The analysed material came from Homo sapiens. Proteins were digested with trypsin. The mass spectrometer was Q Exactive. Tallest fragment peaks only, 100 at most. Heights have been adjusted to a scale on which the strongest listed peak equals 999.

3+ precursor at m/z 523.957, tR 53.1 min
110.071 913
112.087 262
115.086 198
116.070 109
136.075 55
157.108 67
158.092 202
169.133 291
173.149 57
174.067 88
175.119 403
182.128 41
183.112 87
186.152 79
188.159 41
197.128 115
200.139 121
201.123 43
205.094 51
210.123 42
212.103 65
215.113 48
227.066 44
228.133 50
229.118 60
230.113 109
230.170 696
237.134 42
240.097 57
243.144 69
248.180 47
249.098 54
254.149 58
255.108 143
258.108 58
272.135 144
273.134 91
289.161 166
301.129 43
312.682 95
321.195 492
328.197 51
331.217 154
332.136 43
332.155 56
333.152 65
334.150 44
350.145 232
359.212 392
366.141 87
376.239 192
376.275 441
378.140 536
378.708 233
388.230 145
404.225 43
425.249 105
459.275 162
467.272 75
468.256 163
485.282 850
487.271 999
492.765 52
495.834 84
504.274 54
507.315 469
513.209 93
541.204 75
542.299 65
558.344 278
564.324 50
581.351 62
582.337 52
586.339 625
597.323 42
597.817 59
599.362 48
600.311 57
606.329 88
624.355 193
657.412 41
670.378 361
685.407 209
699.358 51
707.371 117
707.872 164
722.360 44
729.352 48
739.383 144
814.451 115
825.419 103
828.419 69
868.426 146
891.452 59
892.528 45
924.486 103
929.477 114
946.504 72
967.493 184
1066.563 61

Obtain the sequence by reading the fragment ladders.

For precursor m/z 523.957 and charge 3+: neutral mass 1568.849 Da.

For the y series, read from the C-terminus and start from water plus a proton (19.018):
y1 175.119: +156.101 = R
y ion 289.161: +114.042 = a gap consistent with N, or G + G
y ion 388.230: +99.069 = V
y ion 485.282: +97.052 = P
Delta mass, final y ion to intact peptide (MH+): 1084.57 = unidentified residues

b ladder, starting at 1.007 for a proton, read from the N-terminus:
b1 359.212: +358.205 = E with the terminal +229.16
b2 487.271: +128.059 = Q
b3 586.339: +99.068 = V
b4 685.407: +99.068 = V
b5 814.451: +129.044 = E
b6 929.477: +115.026 = D

The complement of y 485.282 lies 156.10 from b 929.477: R

Reading, N- to C-terminus: (+229.16)-EQVVEDRPV[114.042]R (unresolved stretches are given as masses).

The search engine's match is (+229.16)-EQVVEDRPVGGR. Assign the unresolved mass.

114.042: GG, 114.043 by calculation
The peptide's calculated mass is 1568.847 Da.

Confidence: 0.99
Identified fragments: 175.119: y(1); 289.161: y(3); 388.230: y(4); 485.282: y(5); 243.144: y(5)^2+; 321.195: y(6)^2+; 378.708: y(7)^2+; 492.765: y(9)^2+; 542.299: y(10)^2+; 606.329: y(11)^2+; 359.212: b(1); 487.271: b(2); 586.339: b(3); 685.407: b(4); 814.451: b(5); 929.477: b(6); 157.108: y(1)-18; 158.092: y(1)-17; 215.113: y(2)-17; 272.135: y(3)-17; 468.256: y(5)-17; 624.355: y(6)-17; 312.682: y(6)-17^2+; 739.383: y(7)-17; 868.426: y(8)-17; 967.493: y(9)-17; 1066.563: y(10)-17; 597.323: y(11)-18^2+; 597.817: y(11)-17^2+; 331.217: a(1); 459.275: a(2); 558.344: a(3); 657.412: a(4); 169.133: internal PV-28; 197.128: internal PV; 200.139: internal QV-28; 201.123: internal VE-28; 228.133: internal QV; 229.118: internal VE; 254.149: internal PVG; 112.087: imm. R-17; 230.170: cleaved tag